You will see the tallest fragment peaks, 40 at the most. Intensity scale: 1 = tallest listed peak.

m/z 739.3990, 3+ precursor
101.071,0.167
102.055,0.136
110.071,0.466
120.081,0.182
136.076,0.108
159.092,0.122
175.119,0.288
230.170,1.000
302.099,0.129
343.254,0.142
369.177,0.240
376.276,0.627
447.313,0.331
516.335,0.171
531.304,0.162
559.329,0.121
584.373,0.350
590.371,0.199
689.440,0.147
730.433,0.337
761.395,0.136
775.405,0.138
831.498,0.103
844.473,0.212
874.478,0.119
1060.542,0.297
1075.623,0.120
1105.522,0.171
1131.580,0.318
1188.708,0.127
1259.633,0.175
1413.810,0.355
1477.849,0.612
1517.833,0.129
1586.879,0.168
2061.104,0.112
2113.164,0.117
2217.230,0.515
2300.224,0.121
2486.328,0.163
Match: TGK[+229.1629]VDNIQAGELTEGIWR
Confidence in the match: 99%
Could also be: nothing close
PTMs: a TMT 6/10/11-plex tag on K3
Chemical formula: C94[13C]4H159N26[15N]O31
Bond coverage: 10 of 17
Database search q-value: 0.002
From protein: FACT complex subunit SSRP1 (SSRP1, Q08945)
Taxon: Homo sapiens
Measured neutral mass: 2215.175 Da
Order not fixed by the main ion series: T1-K3, V4-D5, G10-E11, T13-E14, G15-W17
Assignments: 101.071 (Q immonium), 102.055 (E immonium), 159.092 (W immonium), 175.119 (y1), 230.170 (tag ion), 516.335 (b3), 531.304 (y4), 730.433 (b5), 761.395 (y6), 844.473 (b6), 874.478 (y7), 1060.542 (y9), 1131.580 (y10), 1259.633 (y11)

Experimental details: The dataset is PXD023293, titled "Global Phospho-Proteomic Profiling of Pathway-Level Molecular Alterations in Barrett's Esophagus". The sample was taken from Homo sapiens. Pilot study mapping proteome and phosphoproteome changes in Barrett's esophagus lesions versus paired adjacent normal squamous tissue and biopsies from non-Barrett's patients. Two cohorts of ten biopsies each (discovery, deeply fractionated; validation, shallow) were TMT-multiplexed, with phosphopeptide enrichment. Conditions of this sample: material: esophageal biopsy; multiplexed: Barrett's esophagus, paired adjacent normal and non-Barrett's control biopsies. Digestion enzyme: trypsin. Instrument used: Q Exactive HF-X. Fragments with a clear isotope pattern were recalculated as singly charged ions.